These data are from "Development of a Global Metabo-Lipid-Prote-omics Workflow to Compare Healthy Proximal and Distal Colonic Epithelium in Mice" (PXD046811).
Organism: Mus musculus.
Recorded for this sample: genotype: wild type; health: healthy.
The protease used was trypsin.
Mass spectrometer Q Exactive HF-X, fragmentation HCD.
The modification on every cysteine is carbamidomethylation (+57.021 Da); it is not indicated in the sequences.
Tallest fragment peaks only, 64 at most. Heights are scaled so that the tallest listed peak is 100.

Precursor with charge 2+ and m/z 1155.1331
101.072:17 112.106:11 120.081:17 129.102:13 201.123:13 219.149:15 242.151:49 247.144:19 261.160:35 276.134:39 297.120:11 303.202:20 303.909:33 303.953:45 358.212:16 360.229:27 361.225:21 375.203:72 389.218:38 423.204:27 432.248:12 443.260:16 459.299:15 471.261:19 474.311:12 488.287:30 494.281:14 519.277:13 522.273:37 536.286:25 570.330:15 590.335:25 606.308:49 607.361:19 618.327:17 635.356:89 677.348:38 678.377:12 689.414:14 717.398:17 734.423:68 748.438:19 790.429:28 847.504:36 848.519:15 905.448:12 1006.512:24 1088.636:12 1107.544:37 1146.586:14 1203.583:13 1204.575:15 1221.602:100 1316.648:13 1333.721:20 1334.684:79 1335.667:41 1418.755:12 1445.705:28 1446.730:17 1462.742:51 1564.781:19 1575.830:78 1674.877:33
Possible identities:
#1 VFQFLVLQLNTTDLASSEGVK	90%
Precursor error: +8.7 ppm | Cleavages seen: 17 of 20 | From protein: Large ribosomal subunit protein mL37 (Mrpl37, Q921S7) | Location: 351-371 | Neutral mass: 2308.252 Da | Order not shown by the fragments: V1-F2, G19-K21
Fragment assignments: y(3) = 303.202 | y(4) = 432.248 | y(5) = 519.277 | y(6) = 606.308 | y(7) = 677.348 | y(8) = 790.429 | y(9) = 905.448 | y(10) = 1006.512 | y(11) = 1107.544 | y(12) = 1221.602 | y(13) = 1334.684 | y(14) = 1462.742 | y(15) = 1575.830 | y(16) = 1674.877 | b(2) = 247.144 | b(3) = 375.203 | b(4) = 522.273 | b(5) = 635.356 | b(6) = 734.423 | b(7) = 847.504 | b(9) = 1088.636 | y(1)-H2O = 129.102 | y(12)-H2O = 1203.583 | y(12)-NH3 = 1204.575 | y(13)-H2O = 1316.648 | y(14)-NH3 = 1445.705 | b(5)-NH3 = 618.327 | b(6)-NH3 = 717.398 | a(2) = 219.149 | a(5) = 607.361 | int LQ = 242.151 | int FL = 261.160 | int FQ = 276.134 | int FLV = 360.229 | int QFL = 389.218 | int FQF = 423.204 | int QFLV = 488.287 | int FQFL = 536.286 | imm(Q) = 101.072 | imm(F) = 120.081